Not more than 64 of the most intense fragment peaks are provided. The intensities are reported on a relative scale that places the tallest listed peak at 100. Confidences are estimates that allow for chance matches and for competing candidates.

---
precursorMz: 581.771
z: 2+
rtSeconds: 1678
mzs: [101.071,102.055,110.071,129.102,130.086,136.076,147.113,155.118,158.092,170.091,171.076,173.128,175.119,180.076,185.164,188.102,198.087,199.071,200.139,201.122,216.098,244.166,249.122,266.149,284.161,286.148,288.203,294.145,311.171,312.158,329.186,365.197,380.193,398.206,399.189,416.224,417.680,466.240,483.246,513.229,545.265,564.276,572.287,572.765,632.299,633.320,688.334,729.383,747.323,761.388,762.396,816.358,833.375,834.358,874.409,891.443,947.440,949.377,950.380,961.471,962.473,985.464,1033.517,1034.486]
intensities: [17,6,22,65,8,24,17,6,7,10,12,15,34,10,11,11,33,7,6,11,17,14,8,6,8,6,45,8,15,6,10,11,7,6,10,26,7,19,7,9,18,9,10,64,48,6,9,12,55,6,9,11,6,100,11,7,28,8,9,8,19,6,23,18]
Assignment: QSISN[Deamidated]SESGPR
Est. probability: 0.99
Molecular formula: C45H75N15O21
Monoisotopic mass: 1161.5262 Da
Cleavages seen: 8 of 10
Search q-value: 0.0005
Source protein: NADPH oxidase 2 (Cybb, Q61093)
Location: 549-559
Protein's organism: Mus musculus
Observed mass: 1161.527 Da
Residues whose order the peaks leave open: S4-N5, G9-P10
Fragment ions: y1 (175.119) | y4 (416.224) | y5 (545.265) | y6 (632.299) | y8++ (417.680) | y9 (947.440) | y10 (1034.486) | b2 (216.098) | b3 (329.186) | b7 (747.323) | b8 (834.358) | y1-NH3 (158.092) | y8-H2O (816.358) | b2-H2O (198.087) | b2-NH3 (199.071) | b3-H2O (311.171) | b3-NH3 (312.158) | b4-H2O (398.206) | b4-NH3 (399.189) | b5-H2O (513.229) | a1 (101.071) | a2 (188.102) | parent-H2O++ (572.765) | int SI-CO (173.128) | int SI (201.122) | imm(E) (102.055)

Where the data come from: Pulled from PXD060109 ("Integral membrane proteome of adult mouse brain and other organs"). Species sampled: Mus musculus. The sample: genotype: wild type; material: lung; extract: integral membrane fraction (carbonate-extracted); time: adult. The protein sample was treated with trypsin for digestion.